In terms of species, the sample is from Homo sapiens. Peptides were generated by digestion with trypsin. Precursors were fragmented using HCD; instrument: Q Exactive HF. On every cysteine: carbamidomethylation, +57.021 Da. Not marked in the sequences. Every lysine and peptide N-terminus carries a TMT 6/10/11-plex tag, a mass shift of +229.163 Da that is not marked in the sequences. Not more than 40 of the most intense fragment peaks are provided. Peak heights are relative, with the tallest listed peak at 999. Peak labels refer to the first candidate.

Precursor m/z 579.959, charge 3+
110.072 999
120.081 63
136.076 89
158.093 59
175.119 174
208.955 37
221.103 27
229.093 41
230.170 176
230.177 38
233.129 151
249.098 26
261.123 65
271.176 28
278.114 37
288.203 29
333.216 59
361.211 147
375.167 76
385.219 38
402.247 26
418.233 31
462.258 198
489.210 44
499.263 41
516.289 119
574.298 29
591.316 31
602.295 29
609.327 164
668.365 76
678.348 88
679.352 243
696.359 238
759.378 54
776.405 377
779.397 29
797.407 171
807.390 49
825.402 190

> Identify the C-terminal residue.
R = arginine.

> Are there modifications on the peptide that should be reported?
Nope.

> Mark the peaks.
110.072: immonium H | 776.405: y6 | 679.352: y5 | 696.359: b4 | 462.258: b2 | 825.402: b5 | 230.170: intact tag | 175.119: y1 | 797.407: a5 | 609.327: b3 | 233.129: int PY-CO | 361.211: b1 | 516.289: y4 | 136.076: immonium Y | 678.348: b4-H2O | 668.365: a4 | 375.167: int PYN | 261.123: int PY | 120.081: immonium F | 333.216: a1 | 158.093: y1-NH3 | 759.378: y6-NH3 | 807.390: b5-H2O | 489.210: int PYNN | 229.093: int NN | 499.263: y4-NH3 | 385.219: y3-NH3 | 278.114: int YN | 591.316: b3-H2O | 602.295: int PYNNL | 288.203: y2 | 271.176: y2-NH3 | 402.247: y3

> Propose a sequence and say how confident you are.
MTFSEHPYNNLR (prob. 99%)